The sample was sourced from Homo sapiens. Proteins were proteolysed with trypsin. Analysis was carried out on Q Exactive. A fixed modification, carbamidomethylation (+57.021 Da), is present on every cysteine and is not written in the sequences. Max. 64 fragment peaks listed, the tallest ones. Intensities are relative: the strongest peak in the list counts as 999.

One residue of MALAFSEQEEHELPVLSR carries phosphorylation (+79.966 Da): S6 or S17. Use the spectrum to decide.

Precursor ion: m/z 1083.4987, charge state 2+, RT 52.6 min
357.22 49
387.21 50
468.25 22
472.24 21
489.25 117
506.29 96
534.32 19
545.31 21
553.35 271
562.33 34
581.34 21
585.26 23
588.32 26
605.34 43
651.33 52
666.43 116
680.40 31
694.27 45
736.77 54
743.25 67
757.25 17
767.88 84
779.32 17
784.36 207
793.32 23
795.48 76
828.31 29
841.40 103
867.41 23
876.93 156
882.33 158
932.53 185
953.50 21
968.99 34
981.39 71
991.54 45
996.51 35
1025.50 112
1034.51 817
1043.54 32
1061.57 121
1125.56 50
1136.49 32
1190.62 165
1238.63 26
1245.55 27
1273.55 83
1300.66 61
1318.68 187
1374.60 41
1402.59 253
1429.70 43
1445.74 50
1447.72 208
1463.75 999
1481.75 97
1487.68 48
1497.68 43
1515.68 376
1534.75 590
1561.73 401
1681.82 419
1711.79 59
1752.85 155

The residue carrying it is S17: MALAFSEQEEHELPVLS(ph)R. Modification at S17 explains b11 at 1273.55, b12 at 1402.59 and b13 at 1515.68; modification at S6 does not.

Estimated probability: 99%
Fragment assignments:
- 651.33: y5
- 387.21: b4
- 1136.49: b10
- 1273.55: b11
- 1402.59: b12
- 1515.68: b13
- 1711.79: b15
- 553.35: y5-H3PO4
- 666.43: y6-H3PO4
- 795.48: y7-H3PO4
- 932.53: y8-H3PO4
- 1061.57: y9-H3PO4
- 1190.62: y10-H3PO4
- 1318.68: y11-H3PO4
- 1447.72: y12-H3PO4
- 1534.75: y13-H3PO4
- 767.88: y13-H3PO4^2+
- 1681.82: y14-H3PO4
- 841.40: y14-H3PO4^2+
- 1752.85: y15-H3PO4
- 876.93: y15-H3PO4^2+
- 968.99: y17-H3PO4^2+
- 1497.68: b13-H2O
- 1374.60: a12
- 1487.68: a13
- 1034.51: parent-H3PO4^2+